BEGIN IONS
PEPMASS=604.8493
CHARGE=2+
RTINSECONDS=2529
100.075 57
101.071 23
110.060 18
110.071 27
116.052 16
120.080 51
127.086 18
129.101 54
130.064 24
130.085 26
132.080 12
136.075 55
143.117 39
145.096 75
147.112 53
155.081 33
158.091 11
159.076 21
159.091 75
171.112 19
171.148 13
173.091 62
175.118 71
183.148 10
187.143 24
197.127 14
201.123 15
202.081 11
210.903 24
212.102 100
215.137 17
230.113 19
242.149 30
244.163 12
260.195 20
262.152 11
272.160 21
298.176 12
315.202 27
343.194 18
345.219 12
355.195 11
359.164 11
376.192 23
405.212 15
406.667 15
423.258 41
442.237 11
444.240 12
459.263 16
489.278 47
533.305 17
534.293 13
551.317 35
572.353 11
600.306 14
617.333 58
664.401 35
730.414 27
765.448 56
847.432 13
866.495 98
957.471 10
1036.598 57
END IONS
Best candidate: ATGLTTLQYLK
Confidence: secure, 99%
Competing matches: n/a
Mods: none | Formula: C55H93N13O17 | Monoisotopic mass: 1207.6812 Da | Precursor error: +2.3 ppm | Backbone bonds with an ion: 9 of 10 | Cleavage: one end was not made by the enzyme | Stretches of unproven order: A1-T2
Peaks accounted for:
- immonium Q, 101.07
- y_1-H2O, 129.10
- y_1-NH3, 130.09
- immonium Y, 136.08
- internal GL-CO, 143.12
- a_2, 145.10
- y_1, 147.11
- b_2-H2O, 155.08
- internal TG, 159.08
- internal GL, 171.11
- b_2, 173.09
- internal LT-CO, 187.14
- internal LT-H2O, 197.13
- b_3-H2O, 212.10
- internal LT, 215.14
- b_3, 230.11
- internal LQ, 242.15
- y_2, 260.20
- internal TGL, 272.16
- a_4, 315.20
- b_4, 343.19
- internal LQY, 405.21
- y_3, 423.26
- b_5, 444.24
- y_4-H2O, 533.31
- y_4-NH3, 534.29
- y_4, 551.32
- y_5, 664.40
- y_6, 765.45
- y_7, 866.50
- y_9, 1036.60

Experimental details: Digestion: trypsin. Measured on Q Exactive HF-X.